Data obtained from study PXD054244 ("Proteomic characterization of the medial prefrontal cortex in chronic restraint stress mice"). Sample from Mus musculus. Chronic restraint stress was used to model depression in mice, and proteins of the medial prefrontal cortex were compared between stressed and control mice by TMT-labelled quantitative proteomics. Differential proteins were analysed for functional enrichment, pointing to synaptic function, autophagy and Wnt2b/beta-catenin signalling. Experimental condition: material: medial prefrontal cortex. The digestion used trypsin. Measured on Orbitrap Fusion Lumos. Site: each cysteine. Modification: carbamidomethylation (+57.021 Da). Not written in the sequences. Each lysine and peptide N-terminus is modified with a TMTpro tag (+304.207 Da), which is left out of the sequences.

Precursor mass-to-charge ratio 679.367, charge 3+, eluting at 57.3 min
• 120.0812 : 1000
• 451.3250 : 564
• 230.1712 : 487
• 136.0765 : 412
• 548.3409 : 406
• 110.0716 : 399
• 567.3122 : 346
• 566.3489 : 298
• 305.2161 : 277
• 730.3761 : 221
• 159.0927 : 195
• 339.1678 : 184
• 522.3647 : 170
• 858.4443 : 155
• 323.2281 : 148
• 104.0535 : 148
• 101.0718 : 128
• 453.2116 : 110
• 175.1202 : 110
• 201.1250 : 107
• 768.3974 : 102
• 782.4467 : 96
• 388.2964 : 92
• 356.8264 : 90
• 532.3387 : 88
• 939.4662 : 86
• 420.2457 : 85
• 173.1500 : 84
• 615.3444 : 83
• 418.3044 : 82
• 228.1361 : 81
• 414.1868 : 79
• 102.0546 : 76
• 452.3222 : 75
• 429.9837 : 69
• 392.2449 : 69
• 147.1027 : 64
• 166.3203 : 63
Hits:
  DFYQFTFNFAK 99%
Elemental formula: C87[13C]14H140N16[15N]4O24
Calculated mass: 2035.0700 Da
Bond coverage: 7 of 10
Order taken from the database: F5-F7, N8-F9
Fragment matches: y1 (451.33); y2 (522.36); y4++ (392.24); b1 (420.25); b2 (567.31); b3 (730.38); b4 (858.44); imm. Q (101.07); imm. F (120.08); imm. Y (136.08); tag ion (305.22)